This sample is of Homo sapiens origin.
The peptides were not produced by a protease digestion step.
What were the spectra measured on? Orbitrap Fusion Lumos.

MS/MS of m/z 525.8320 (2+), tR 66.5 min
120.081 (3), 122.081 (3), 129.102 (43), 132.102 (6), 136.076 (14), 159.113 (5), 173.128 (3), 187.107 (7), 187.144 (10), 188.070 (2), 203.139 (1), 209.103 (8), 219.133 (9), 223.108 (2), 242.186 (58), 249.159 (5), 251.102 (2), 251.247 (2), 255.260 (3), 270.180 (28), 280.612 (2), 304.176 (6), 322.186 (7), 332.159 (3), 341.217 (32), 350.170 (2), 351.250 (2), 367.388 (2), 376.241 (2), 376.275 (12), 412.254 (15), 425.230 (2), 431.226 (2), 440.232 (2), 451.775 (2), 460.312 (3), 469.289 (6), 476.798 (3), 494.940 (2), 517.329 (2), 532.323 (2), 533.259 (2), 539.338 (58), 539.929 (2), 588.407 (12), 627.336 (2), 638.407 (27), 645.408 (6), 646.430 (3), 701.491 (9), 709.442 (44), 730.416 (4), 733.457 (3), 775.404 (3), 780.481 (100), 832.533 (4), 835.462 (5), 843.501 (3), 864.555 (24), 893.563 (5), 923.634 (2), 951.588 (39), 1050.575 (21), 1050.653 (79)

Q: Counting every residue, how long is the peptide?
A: 9 residues long.

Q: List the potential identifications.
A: VSYLKKISL
Probability correct: 99%

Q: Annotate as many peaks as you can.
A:
y1	132.102
imm(Y)	136.076
a2	159.113
b2	187.107
y2	219.133
b3-H2O	332.159
b3	350.170
y6++	351.250
b8-NH3++	451.775
y4	460.312
y5	588.407
y6	701.491
b7	832.533
y7	864.555
y8	951.588
parent	1050.653

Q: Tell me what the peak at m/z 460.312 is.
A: Assignment for m/z 460.312: y4, i.e. the last 4 residues (KISL), charge 1+.